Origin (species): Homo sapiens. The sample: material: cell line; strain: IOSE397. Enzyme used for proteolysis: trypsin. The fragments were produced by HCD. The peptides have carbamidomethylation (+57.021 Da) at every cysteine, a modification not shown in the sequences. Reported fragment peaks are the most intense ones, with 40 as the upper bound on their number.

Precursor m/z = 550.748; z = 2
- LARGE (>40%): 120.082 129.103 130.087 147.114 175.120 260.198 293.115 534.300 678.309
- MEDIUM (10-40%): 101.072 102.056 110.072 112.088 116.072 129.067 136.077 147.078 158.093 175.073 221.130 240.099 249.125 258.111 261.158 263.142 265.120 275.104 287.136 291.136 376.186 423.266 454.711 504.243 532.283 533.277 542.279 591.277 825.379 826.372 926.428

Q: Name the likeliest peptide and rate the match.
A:
* SSTFSSGANDK 0.99

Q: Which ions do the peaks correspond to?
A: {"147.114": "y1", "376.186": "y3", "504.243": "y5", "591.277": "y6", "678.309": "y7", "825.379": "y8", "926.428": "y9", "175.073": "b2", "129.103": "y1-H2O", "130.087": "y1-NH3", "287.136": "y6-H2O²⁺", "454.711": "y9-H2O²⁺", "258.111": "b3-H2O", "147.078": "a2", "120.082": "Imm-F"}

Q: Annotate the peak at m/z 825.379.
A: m/z 825.379 corresponds to y8, i.e. the last 8 residues (FSSGANDK), charge 1+.

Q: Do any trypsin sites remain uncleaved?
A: None present.